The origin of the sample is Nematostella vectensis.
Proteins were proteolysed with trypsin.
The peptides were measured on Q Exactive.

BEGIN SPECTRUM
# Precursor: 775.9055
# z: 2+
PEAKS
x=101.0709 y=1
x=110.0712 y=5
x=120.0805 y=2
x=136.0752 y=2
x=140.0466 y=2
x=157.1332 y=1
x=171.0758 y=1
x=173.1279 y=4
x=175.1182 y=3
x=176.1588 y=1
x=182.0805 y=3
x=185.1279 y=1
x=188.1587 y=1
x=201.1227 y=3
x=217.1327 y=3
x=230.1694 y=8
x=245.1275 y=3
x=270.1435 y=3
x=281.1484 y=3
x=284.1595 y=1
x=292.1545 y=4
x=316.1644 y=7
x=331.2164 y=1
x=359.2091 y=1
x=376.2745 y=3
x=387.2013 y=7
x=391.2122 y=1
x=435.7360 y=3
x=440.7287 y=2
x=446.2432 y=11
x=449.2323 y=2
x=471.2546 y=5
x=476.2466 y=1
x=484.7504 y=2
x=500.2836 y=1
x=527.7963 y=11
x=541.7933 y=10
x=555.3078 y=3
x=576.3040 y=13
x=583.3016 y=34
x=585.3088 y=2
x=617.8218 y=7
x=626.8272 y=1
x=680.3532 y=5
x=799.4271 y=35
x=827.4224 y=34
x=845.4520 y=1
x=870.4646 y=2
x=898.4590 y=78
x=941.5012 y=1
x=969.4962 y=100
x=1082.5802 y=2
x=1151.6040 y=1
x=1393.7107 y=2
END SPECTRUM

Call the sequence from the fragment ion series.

Neutral mass 1549.796 Da (precursor m/z 775.9055, 2+).

From a start of one proton (1.007), the b ions read from the N-terminal end:
b1 331.2164: +330.2091 = T with the terminal +229.16
b2 446.2432: +115.0268 = D
b3 583.3016: +137.0584 = H
b4 680.3532: +97.0516 = P
b5 827.4224: +147.0692 = F
b6 898.4590: +71.0366 = A
b7 969.4962: +71.0372 = A
b8 1082.5802: +113.0840 = L/I
Last b ion to MH+ minus water: 450.21 = a gap, not read here

Reading, N- to C-terminus: [TMT6plex]-TDHPFAAL<450.21> (unresolved stretches are given as masses). Leu and Ile weigh the same, so both are written L.

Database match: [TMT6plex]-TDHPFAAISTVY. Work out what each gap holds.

STVY weighs 450.211, for the gap of 450.21.
Its calculated mass is 1549.798 Da, and the precursor gives 1549.796.

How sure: almost certain, 99%
Ions assigned:
  969.4962 b7
  898.4590 b6
  799.4271 a5
  583.3016 b3
  827.4224 b5
  576.3040 b9-H2O++
  446.2432 b2
  541.7933 b8++
  230.1694 cleaved tag
  387.2013 internal PFAA
  316.1644 internal PFA
  680.3532 b4
  110.0712 imm(H)
  173.1279 internal IS-CO
  201.1227 internal IS
  245.1275 internal PF
  555.3078 a3
  217.1327 internal PF-CO
  281.1484 y2
  182.0805 y1
  136.0752 imm(Y)
  585.3088 b9++
  1082.5802 b8
  440.7287 b6-H2O++
  120.0805 imm(F)
  870.4646 a6
  476.2466 b7-H2O++
  626.8272 b10-H2O++
  157.1332 internal AI-CO
  1151.6040 b9-H2O
  185.1279 internal AI
  941.5012 a7
  500.2836 internal PFAAI
  331.2164 b1